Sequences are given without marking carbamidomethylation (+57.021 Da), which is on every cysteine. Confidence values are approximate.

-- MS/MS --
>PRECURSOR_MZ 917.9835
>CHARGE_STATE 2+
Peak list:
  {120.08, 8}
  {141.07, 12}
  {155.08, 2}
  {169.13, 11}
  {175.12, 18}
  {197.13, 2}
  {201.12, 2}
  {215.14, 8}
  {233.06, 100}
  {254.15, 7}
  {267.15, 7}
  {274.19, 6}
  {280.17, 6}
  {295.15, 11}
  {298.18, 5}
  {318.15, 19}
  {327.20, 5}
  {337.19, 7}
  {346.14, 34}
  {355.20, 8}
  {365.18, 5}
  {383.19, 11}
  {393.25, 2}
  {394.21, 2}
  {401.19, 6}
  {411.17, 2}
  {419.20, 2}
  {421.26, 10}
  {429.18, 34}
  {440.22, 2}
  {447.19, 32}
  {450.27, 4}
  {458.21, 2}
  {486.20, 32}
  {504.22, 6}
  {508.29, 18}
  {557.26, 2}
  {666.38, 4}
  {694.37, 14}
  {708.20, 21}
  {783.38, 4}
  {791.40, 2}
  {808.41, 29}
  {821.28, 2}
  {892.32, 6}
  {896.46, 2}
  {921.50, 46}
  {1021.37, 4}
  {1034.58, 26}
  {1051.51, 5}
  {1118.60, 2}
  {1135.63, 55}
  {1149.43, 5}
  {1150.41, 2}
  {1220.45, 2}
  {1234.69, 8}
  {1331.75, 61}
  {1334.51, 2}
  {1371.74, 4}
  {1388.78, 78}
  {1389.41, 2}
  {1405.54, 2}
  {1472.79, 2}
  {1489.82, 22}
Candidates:
1. [+27.9949]-GM[+15.9949]LTGPVTILNWSFVR 0.90
Modifications: formylation on the N-terminus and oxidation on M2
Chemical formula: C84H131N21O23S
Precursor mass error: +4.2 ppm
Bonds covered: 14 of 15
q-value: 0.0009
Precursor neutral mass: 1833.952 Da
Ion assignments: 120.08 -> Imm-F; 155.08 -> internal-GP; 169.13 -> internal-PV-CO; 175.12 -> y1; 197.13 -> internal-PV; 201.12 -> internal-VT; 215.14 -> internal-LT; 233.06 -> b2; 254.15 -> internal-GPV; 274.19 -> y2; 280.17 -> internal-PVT-H2O; 298.18 -> internal-PVT; 318.15 -> a3; 346.14 -> b3; 355.20 -> internal-TGPV; 383.19 -> b4-CH4SO; 419.20 -> a4; 421.26 -> y3; 429.18 -> b4-H2O; 440.22 -> b5-CH4SO; 447.19 -> b4; 486.20 -> b5-H2O; 504.22 -> b5; 508.29 -> y4; 666.38 -> y11 2+; 694.37 -> y5; 783.38 -> b8-H2O; 808.41 -> y6; 896.46 -> b9-H2O; 921.50 -> y7; 1034.58 -> y8; 1118.60 -> y9-NH3; 1135.63 -> y9; 1234.69 -> y10; 1331.75 -> y11; 1371.74 -> y12-NH3; 1388.78 -> y12; 1472.79 -> y13-NH3; 1489.82 -> y13

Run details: Sampled organism(s): Arabidopsis thaliana. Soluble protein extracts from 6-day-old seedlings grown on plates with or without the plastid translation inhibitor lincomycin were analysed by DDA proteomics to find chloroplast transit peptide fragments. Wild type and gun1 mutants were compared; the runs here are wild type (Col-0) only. Conditions of this sample: strain: Col-0; genotype: wild type; material: seedlings (cotyledons); treatment: lincomycin; time: 6 days after sowing; extract: soluble protein fraction. Protease: trypsin. Instrument of acquisition: Q Exactive.